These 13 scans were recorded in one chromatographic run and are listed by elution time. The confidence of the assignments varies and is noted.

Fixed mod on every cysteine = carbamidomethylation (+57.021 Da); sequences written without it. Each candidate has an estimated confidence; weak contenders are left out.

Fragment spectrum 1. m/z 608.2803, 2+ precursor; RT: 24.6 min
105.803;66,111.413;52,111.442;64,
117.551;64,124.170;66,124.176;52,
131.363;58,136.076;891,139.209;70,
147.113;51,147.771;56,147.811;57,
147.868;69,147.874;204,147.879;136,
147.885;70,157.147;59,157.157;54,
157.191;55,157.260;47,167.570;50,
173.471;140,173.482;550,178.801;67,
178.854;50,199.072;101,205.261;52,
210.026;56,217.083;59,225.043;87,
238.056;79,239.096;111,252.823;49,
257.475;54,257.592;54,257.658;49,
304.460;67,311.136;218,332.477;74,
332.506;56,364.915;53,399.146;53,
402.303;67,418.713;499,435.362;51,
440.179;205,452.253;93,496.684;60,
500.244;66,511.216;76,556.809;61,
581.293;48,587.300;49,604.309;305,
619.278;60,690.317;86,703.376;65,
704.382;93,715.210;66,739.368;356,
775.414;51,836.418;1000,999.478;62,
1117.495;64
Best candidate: ESYPGTEYAAK
Confidence in the match: confident
What each peak is: 147.113: y1 | 452.253: y4 | 581.293: y5 | 739.368: y7 | 836.418: y8 | 418.713: y8²⁺ | 999.478: y9 | 500.244: y9²⁺ | 217.083: b2 | 199.072: b2-H2O | 619.278: internal PGTEYA | 136.076: Imm-Y

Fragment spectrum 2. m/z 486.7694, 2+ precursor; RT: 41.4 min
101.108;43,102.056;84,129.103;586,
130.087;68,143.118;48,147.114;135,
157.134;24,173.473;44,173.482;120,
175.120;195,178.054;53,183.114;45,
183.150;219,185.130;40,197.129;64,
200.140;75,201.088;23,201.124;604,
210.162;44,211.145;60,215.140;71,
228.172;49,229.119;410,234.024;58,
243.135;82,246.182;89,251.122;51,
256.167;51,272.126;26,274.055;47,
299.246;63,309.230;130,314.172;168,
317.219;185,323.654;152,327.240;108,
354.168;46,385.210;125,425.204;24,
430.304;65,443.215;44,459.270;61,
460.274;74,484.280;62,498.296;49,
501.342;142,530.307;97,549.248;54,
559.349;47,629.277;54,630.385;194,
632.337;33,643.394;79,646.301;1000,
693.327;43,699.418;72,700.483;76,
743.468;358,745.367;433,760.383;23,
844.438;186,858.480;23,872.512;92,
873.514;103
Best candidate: KVVPAGMDR
Confidence in the match: confident
What each peak is: 175.120: y1 | 549.248: y5 | 646.301: y6 | 323.654: y6²⁺ | 745.367: y7 | 844.438: y8 | 228.172: b2 | 327.240: b3 | 629.277: y6-NH3 | 210.162: b2-H2O | 211.145: b2-NH3 | 309.230: b3-H2O | 101.108: a1 | 299.246: a3

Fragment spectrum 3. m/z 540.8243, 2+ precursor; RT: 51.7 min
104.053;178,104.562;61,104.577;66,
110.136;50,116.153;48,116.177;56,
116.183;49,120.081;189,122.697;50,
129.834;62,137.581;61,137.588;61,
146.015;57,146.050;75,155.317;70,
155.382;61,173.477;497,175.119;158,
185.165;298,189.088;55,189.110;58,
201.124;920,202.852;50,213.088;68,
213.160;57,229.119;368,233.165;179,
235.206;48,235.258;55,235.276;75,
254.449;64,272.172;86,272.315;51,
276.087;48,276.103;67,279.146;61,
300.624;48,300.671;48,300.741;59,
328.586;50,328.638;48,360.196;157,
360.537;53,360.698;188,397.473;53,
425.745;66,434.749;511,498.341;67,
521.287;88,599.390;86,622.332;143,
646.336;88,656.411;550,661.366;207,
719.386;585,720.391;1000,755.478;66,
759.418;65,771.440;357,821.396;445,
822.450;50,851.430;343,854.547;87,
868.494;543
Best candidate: VLPDGTIIPR
Confidence in the match: confident
What each peak is: 175.119: y1 | 272.172: y2 | 498.341: y4 | 599.390: y5 | 656.411: y6 | 771.440: y7 | 868.494: y8 | 434.749: y8²⁺ | 213.160: b2 | 425.745: y8-H2O²⁺ | 185.165: a2

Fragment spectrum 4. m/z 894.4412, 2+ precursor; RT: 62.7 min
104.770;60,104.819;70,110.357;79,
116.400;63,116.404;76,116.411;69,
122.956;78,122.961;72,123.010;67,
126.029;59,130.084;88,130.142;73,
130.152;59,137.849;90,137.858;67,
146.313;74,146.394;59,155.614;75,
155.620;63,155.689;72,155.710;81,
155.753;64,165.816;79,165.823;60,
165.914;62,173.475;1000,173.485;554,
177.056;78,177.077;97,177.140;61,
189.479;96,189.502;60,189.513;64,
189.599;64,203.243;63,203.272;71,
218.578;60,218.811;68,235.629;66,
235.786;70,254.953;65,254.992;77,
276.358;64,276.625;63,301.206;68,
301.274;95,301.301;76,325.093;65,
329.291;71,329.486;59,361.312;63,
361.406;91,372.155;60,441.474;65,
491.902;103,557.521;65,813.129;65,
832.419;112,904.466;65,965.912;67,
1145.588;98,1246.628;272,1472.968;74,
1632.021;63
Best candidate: AAGGDGITLEASEADALAR
Confidence in the match: tentative
What each peak is: 832.419: y8 | 1145.588: y11 | 1246.628: y12 | 372.155: b5

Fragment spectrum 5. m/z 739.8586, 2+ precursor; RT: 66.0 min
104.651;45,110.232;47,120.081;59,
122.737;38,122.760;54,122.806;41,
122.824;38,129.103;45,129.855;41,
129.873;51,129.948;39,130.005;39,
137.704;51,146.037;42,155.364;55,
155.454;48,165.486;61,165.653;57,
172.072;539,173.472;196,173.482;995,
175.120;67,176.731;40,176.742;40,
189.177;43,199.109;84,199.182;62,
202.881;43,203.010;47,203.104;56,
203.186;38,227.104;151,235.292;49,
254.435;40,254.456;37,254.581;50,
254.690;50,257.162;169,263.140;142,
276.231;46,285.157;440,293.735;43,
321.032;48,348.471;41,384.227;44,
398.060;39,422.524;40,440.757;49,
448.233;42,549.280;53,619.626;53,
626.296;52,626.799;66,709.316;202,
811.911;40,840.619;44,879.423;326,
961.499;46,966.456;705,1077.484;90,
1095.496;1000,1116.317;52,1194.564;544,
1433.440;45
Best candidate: GNIVESGLCTLCR
Confidence in the match: confident
What each peak is: 175.120: y1 | 448.233: y3 | 549.280: y4 | 709.316: y5 | 879.423: y7 | 966.456: y8 | 1095.496: y9 | 1194.564: y10 | 172.072: b2 | 285.157: b3 | 384.227: b4 | 1077.484: y9-H2O | 257.162: a3

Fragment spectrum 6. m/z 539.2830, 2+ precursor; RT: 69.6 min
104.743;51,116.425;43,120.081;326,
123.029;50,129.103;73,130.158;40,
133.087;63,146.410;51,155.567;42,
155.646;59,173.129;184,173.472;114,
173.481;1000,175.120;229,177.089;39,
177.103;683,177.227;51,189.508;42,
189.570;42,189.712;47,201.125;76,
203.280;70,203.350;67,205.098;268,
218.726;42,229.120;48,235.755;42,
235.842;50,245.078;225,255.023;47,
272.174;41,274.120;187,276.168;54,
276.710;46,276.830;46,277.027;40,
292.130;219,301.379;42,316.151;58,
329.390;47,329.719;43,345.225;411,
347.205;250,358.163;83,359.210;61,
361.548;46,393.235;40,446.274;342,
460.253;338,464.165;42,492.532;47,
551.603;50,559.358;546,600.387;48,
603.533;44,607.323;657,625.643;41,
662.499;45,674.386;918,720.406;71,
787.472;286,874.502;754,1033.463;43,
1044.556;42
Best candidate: EDLIFDLGR
Confidence in the match: confident
What each peak is: 175.120: y1 | 345.225: y3 | 460.253: y4 | 607.323: y5 | 720.406: y6 | 245.078: b2 | 358.163: b3 | 120.081: Imm-F
Looks chimeric with: GFSLDLVATR [z=2] - 205.098: b2 | 276.168: y2 | 292.130: b3 | 347.205: y3 | 446.274: y4 | 559.358: y5 | 674.386: y6 | 787.472: y7 | 874.502: y8

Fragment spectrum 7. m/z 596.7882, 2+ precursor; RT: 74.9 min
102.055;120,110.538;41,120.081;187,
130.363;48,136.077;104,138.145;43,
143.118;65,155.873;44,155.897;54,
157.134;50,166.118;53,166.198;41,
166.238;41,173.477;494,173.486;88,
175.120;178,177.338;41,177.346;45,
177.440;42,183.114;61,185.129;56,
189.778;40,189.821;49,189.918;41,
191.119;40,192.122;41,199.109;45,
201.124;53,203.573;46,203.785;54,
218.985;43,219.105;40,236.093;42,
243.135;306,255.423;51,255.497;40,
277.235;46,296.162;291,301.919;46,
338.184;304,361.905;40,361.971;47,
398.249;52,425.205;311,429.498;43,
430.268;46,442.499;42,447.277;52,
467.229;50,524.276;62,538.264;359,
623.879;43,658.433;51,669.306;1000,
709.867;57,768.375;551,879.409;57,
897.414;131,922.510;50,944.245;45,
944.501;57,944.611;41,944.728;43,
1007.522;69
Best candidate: (pyro)-QALEVMAEYR
Confidence in the match: confident
What each peak is: 175.120: y1 | 338.184: y2 | 467.229: y3 | 538.264: y4 | 669.306: y5 | 768.375: y6 | 897.414: y7 | 296.162: b3 | 425.205: b4 | 524.276: b5 | 879.409: y7-H2O | 157.134: internal AL-CO | 185.129: internal AL | 243.135: internal LE | 102.055: Imm-E | 136.077: Imm-Y

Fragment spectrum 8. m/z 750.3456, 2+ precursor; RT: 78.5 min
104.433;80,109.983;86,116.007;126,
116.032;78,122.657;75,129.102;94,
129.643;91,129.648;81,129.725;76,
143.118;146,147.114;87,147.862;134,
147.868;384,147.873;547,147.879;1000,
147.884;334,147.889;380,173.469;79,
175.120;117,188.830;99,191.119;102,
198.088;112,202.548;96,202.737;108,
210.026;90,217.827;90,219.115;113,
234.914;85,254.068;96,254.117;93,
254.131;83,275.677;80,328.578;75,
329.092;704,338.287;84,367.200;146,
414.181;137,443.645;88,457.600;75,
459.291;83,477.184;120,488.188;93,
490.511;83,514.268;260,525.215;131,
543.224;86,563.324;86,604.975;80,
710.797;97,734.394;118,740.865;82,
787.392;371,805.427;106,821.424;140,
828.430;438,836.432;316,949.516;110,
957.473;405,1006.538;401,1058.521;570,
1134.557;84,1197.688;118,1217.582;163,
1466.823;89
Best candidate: AFM(ox)DDVATMVVER
Confidence in the match: fairly confident
What each peak is: 175.120: y1 | 734.394: y6 | 805.427: y7 | 1134.557: y10 | 219.115: b2 | 191.119: a2

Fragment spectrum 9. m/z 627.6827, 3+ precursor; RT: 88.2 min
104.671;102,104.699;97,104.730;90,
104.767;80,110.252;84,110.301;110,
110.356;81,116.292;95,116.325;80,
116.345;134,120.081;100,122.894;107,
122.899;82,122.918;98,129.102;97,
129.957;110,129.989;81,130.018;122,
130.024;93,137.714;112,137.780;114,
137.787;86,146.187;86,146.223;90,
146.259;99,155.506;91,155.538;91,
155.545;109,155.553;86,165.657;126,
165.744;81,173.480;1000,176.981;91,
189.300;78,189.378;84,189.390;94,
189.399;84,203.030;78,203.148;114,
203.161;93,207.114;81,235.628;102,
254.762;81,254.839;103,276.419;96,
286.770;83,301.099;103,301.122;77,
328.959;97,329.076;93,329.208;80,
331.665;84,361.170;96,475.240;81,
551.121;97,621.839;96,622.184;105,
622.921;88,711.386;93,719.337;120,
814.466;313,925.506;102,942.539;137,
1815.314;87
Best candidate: EGIIALENVQTENPLIK
Confidence in the match: tentative
What each peak is: 814.466: y7 | 942.539: y8 | 129.102: y1-H2O | 925.506: y8-NH3

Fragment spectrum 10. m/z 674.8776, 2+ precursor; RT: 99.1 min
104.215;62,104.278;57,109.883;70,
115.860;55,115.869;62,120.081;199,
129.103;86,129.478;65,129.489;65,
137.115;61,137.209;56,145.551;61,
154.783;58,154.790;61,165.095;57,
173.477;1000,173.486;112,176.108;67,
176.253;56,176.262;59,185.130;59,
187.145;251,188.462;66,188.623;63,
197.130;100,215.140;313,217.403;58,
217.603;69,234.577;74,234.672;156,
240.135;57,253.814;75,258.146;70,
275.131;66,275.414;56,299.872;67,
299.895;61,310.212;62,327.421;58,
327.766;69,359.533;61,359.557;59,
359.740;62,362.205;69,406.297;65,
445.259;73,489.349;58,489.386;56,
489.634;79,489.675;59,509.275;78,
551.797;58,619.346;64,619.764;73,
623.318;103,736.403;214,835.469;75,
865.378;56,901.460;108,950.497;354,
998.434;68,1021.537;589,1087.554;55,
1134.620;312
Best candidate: LTIADVLNFSQK
Confidence in the match: confident
What each peak is: 362.205: y3 | 509.275: y4 | 623.318: y5 | 736.403: y6 | 835.469: y7 | 950.497: y8 | 1021.537: y9 | 1134.620: y10 | 215.140: b2 | 129.103: y1-H2O | 258.146: y2-NH3 | 197.130: b2-H2O | 310.212: b3-H2O | 187.145: a2 | 120.081: Imm-F

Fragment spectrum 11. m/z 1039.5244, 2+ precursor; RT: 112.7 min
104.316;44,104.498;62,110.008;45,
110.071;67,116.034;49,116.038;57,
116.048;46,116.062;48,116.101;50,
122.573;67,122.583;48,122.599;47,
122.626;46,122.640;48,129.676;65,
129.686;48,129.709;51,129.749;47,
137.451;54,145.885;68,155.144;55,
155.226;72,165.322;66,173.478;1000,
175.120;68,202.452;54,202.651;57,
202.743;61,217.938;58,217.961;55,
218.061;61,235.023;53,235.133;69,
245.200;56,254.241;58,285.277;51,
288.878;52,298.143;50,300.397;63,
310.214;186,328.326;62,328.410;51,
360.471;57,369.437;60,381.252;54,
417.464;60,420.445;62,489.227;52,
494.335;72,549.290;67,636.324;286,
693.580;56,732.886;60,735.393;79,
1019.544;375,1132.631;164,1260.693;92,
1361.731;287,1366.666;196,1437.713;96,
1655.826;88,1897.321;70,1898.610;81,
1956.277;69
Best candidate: GSLNDMVTQLGNLVSTAETK
Confidence in the match: fairly confident
What each peak is: 549.290: y5 | 636.324: y6 | 735.393: y7 | 1019.544: y10 | 1132.631: y11 | 1260.693: y12 | 1361.731: y13

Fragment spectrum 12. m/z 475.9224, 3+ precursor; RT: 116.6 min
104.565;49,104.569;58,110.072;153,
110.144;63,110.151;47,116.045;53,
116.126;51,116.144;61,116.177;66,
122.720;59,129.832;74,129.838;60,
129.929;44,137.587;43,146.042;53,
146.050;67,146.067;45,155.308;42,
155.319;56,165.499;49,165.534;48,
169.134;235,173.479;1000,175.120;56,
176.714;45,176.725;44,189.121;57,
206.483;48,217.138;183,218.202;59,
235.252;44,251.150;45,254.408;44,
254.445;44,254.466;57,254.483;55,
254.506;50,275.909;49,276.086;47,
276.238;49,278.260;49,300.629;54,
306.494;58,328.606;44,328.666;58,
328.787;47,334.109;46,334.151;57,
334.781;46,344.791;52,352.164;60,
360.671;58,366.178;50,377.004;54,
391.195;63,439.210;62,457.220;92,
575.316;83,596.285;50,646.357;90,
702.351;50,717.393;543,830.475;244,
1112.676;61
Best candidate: LMVDHLAAALSER
Confidence in the match: confident
What each peak is: 175.120: y1 | 391.195: y3 | 575.316: y5 | 646.357: y6 | 717.393: y7 | 830.475: y8 | 596.285: b5 | 217.138: a2 | 352.164: internal VDH | 366.178: internal DHL | 110.072: Imm-H

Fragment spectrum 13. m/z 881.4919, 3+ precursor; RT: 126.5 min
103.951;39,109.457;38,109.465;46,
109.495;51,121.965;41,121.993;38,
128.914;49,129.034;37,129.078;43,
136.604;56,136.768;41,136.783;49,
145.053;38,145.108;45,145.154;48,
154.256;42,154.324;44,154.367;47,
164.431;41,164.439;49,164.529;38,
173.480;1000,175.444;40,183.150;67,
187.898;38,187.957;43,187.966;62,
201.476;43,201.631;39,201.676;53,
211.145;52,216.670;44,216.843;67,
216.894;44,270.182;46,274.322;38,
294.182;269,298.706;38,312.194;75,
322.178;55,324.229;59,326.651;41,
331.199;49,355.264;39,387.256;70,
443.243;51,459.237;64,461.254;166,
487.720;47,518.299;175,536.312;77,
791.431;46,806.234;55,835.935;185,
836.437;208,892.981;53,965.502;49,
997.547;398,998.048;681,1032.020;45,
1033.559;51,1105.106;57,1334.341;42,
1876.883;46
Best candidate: (pyro)-QLPITLPILPIASEKKDEAEAAPSK
Confidence in the match: tentative
What each peak is: 331.199: y3 | 835.935: y16²⁺ | 997.547: y19²⁺ | 322.178: b3 | 536.312: b5 | 518.299: b5-H2O | 294.182: a3 | 312.194: internal PIT | 324.229: internal LPI | 836.437: y16²⁺ 13C | 998.048: y19²⁺ 13C

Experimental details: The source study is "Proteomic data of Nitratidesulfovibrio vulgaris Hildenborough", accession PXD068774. The sample analysed here came from Nitratidesulfovibrio vulgaris str. Hildenborough. The study examines how the sulfonamide antibiotic sulfamethoxazole (SMX) affects the physiology and proteome of the sulfate-reducing bacterium Nitratidesulfovibrio vulgaris Hildenborough, which transforms SMX anaerobically. Triplicate cultures grown on hydrogen plus acetate with sulfate, with or without 100 µM SMX, and SMX cultures grown with lactate and sulfate were harvested in stationary phase for label-free shotgun proteomics. Cell pellets freeze-thaw lysed, deoxycholate, DTT/IAA, in-solution trypsin digestion, BSA spike, C18 ziptip desalting; nanoLC C18 120-min gradient, Orbitrap Fusion positive mode, CID MS2 in ion trap, label-free. The sample: strain: Hildenborough DSM 644; material: whole cell pellet; treatment: no sulfamethoxazole; dose: 0 µM; medium: hydrogen, acetate, sulfate; time: day 31, late stationary phase; extract: tryptic digest of crude extract. enzyme=trypsin. The peptide ions were fragmented by HCD; the mass spectrometer was Orbitrap Fusion.